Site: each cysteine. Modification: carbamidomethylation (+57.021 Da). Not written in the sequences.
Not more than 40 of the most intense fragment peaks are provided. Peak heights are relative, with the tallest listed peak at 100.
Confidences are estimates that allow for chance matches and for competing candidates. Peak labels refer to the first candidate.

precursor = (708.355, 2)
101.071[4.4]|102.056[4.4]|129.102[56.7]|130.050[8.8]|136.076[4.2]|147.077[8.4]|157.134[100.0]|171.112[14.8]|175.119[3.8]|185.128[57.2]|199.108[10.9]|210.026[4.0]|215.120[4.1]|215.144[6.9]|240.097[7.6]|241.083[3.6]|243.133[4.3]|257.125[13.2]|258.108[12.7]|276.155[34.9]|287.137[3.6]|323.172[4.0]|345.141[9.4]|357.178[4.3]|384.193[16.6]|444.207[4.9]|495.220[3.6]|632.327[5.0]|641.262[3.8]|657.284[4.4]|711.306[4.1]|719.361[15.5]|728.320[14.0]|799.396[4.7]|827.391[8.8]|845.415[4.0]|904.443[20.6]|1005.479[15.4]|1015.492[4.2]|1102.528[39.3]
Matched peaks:
mz,ion
101.071,imm(Q)
102.056,imm(E)
130.050,y1-H2O
157.134,a2
171.112,internal-AV
185.128,b2
199.108,internal-PT
240.097,internal-GEA-H2O
243.133,internal-LE
258.108,internal-GEA
276.155,y2
287.137,internal-TGQ
345.141,internal-SGEA
357.178,internal-GEAV
444.207,y9-NH3^2
632.327,y6
719.361,y7
904.443,y9
1005.479,y10
1102.528,y11
First choice: ALEPTGQSGEAVKE
Estimated confidence: 99%
Modified residues: none
Molecular formula: C59H98N16O24
Share of listed intensity explained: 68%
Protein: Negative elongation factor B (Nelfb, Q8C4Y3)
Protein positions: 526-539
Organism: Mus musculus
Observed mass: 1414.695 Da
Residues whose order the peaks leave open: A1-L2, G6-Q7, G9-V12, K13-E14

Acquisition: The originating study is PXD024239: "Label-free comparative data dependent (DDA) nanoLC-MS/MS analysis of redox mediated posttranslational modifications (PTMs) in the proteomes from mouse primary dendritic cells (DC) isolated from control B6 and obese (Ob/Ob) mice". The material is from Mus musculus. The sample was digested using trypsin. Note that the instrument was Q Exactive HF.